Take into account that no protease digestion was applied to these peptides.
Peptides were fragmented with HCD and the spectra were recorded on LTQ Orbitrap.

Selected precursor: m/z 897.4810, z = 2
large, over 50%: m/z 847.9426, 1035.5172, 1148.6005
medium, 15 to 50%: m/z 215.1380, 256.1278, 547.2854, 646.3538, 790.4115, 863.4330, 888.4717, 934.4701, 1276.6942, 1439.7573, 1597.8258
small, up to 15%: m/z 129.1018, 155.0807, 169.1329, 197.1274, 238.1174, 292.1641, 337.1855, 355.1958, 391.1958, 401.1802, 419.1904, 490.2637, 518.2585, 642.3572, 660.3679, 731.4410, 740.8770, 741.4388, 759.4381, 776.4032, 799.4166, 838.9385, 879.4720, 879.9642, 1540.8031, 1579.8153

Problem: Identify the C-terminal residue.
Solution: Valine [V].

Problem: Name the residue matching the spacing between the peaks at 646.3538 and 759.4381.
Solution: The peaks are 113.0843 apart, matching leucine or isoleucine (L/I) with residue mass 113.0841.

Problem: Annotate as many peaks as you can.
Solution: 1035.5172 = y(10), 1148.6005 = y(11), 847.9426 = y(16)++, 1276.6942 = y(12), 934.4701 = y(9), 1597.8258 = y(15), 888.4717 = p-H2O++, 215.1380 = y(2), 863.4330 = y(8), 1439.7573 = y(13), 790.4115 = b(15)++, 646.3538 = b(6), 547.2854 = int(PGTYK), 256.1278 = int(PGT), 838.9385 = b(16)++, 419.1904 = int(PGTY), 759.4381 = b(7), 169.1329 = a(2), 490.2637 = a(5), 355.1958 = b(4), 1579.8153 = b(15), 518.2585 = b(5), 292.1641 = int(YK), 660.3679 = int(PGTYKI), 799.4166 = y(15)++, 197.1274 = b(2), 238.1174 = int(PGT-H2O), 776.4032 = y(7), 337.1855 = b(4)-H2O, 731.4410 = a(7), 155.0807 = int(PG), 1540.8031 = y(14)

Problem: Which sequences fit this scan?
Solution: VPGTYKITASARGYNPV, probability 0.99

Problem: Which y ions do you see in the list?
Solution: y2, y7, y8, y9, y10, y11, y12, y13, y14, y15 and y16.

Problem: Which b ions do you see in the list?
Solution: b2, b4, b5, b6, b7, b15 and b16.

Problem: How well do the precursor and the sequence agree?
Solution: Expected m/z 897.4809; deviation +0.1 ppm.

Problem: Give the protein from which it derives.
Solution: Carboxypeptidase D (CPD, O75976), residues 836 to 852.